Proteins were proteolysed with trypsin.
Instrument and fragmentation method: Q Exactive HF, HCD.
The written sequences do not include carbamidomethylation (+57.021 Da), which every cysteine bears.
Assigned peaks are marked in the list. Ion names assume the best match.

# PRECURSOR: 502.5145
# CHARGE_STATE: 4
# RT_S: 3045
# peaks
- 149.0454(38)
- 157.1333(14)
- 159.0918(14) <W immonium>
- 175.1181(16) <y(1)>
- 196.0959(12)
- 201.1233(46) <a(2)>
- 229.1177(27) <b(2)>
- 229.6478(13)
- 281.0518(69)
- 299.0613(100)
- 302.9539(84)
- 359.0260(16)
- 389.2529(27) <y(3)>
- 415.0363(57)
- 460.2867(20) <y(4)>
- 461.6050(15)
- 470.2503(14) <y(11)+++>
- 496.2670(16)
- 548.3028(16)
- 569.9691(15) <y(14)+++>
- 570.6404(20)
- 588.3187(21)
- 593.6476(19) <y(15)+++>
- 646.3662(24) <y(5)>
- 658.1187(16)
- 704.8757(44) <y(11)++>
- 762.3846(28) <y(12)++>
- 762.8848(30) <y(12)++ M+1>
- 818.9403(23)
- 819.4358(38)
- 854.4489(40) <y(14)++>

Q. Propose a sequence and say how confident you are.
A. VEAALDSRKNYNWAITR
Estimated confidence: 99%
Other candidates: none close

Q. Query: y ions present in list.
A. y1, y3, y4, y5, y11, y12, y14 and y15.

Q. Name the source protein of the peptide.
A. Small ribosomal subunit protein mS26 (MRPS26, Q9BYN8), residues 177 to 193.